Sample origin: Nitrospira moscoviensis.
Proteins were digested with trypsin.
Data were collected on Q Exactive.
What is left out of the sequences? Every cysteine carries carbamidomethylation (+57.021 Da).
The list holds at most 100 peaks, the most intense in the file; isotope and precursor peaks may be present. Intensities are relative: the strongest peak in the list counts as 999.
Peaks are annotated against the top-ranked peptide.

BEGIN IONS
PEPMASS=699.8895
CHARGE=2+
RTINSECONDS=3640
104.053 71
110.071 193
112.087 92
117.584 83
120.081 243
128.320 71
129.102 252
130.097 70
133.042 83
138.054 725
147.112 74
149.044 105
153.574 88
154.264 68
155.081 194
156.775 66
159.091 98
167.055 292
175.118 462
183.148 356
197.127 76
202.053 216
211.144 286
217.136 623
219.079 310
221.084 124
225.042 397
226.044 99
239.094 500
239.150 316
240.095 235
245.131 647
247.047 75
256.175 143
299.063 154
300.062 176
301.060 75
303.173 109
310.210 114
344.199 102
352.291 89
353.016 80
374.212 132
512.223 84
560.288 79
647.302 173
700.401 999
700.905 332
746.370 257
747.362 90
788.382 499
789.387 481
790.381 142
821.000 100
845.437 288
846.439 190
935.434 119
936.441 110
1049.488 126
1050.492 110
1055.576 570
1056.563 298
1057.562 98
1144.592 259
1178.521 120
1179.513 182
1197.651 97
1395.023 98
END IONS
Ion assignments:
175.118: y1
647.302: y5
746.370: y6
845.437: y7
1055.576: y9
245.131: b2
344.199: b3
217.136: a2
310.210: int LVP
104.053: imm(M)
112.087: imm(R-NH3)
846.439: y7 iso1
Candidates: {"MLVPIVVEQTNR": "very high"}
Modified residues: none
Calculated mass: 1397.7701 Da
From protein: ATP-dependent Clp protease proteolytic subunit (clpP, A0A0K2G6Z7)
Location: 1-12
Observed mass: 1397.764 Da
Probably mixed in: AM(+15.99)ENFPMWAGAR, 2+, precursor 698.81. Ions: b2 219.079, y3 303.173, y4 374.212, y5 560.288, y7 788.382, y9 1049.488